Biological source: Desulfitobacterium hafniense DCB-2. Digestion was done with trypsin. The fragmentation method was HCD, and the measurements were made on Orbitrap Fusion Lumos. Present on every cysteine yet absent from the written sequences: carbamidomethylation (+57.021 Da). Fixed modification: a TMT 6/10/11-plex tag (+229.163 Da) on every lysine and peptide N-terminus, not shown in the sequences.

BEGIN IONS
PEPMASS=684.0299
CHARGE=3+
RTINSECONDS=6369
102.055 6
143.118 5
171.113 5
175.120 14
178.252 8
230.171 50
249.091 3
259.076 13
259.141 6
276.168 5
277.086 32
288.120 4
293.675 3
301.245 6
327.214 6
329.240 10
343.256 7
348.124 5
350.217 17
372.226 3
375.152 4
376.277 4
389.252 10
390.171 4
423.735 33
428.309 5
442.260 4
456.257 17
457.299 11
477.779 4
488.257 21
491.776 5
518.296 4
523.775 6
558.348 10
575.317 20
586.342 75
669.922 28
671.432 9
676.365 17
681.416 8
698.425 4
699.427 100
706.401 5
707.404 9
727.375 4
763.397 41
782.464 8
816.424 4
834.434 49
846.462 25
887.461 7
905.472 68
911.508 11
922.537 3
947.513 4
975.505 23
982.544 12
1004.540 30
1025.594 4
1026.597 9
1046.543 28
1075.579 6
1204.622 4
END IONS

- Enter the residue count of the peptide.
  A total of 17 residues.

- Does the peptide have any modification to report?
  Yes, it is modified: oxidation on M5.

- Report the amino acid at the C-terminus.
  Arginine (R)

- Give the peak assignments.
  102.055 immonium E; 143.118 AV-CO internal; 171.113 AV internal; 175.120 y(1); 230.171 intact tag; 249.091 M[Oxidation]E-CO internal; 259.076 M[Oxidation]E-H2O internal; 259.141 y(2)-NH3; 276.168 y(2); 277.086 M[Oxidation]E internal; 288.120 TGE internal; 343.256 b(1); 348.124 M[Oxidation]EA internal; 372.226 y(3)-NH3; 375.152 STGE internal; 389.252 y(3); 390.171 ELM[Oxidation] internal; 457.299 b(2); 518.296 y(4); 558.348 a(3); 575.317 y(5); 586.342 b(3); 671.432 a(4); 676.365 y(6); 681.416 b(4)-H2O; 699.427 b(4); 763.397 y(7); 782.464 b(5)-CH4SO; 816.424 y(8)-H2O; 834.434 y(8); 846.462 b(5); 887.461 y(9)-H2O; 905.472 y(9); 911.508 b(6)-CH4SO; 947.513 a(6); 975.505 b(6); 982.544 b(7)-CH4SO; 1004.540 y(10); 1046.543 b(7); 1075.579 y(11); 1204.622 y(12)

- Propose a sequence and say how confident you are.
  INELM[Oxidation]EAVAASTGEITR
Reliability: near certain

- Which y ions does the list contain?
  y1, y2, y3, y4, y5, y6, y7, y8, y9, y10, y11 and y12.